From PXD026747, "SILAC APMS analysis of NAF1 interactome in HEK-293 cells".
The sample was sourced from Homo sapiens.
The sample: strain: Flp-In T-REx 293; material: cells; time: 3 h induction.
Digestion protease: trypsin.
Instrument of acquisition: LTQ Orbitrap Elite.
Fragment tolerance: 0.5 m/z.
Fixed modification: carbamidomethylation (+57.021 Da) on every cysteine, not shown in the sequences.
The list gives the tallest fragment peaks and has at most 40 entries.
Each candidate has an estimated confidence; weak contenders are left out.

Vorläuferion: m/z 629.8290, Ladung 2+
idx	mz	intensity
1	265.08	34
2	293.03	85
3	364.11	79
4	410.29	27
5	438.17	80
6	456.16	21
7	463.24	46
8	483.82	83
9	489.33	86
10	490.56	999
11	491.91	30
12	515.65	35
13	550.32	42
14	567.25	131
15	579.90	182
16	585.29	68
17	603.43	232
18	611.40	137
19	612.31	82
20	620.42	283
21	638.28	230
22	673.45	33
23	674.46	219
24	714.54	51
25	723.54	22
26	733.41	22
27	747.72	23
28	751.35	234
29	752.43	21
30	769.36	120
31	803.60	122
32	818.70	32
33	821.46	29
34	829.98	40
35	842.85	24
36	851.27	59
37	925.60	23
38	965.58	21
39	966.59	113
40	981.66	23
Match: EYYEALPELK(+4.03)
Conf.: 0.99
Cleavages seen: 5 of 9 | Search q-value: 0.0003 | Taxon: Homo sapiens | Stretches of unproven order: E1-Y2, P7-K10
Assignments: a2 = 265.08 | b2 = 293.03 | b3-18 = 438.17 | b3 = 456.16 | y8^2 = 483.82 | y4 = 490.56 | b4-18 = 567.25 | b4 = 585.29 | y5 = 603.43 | b5-18 = 638.28 | y6 = 674.46 | b6-18 = 751.35 | b6-18 isotope = 752.43 | b6 = 769.36 | y7 = 803.60 | y8 = 966.59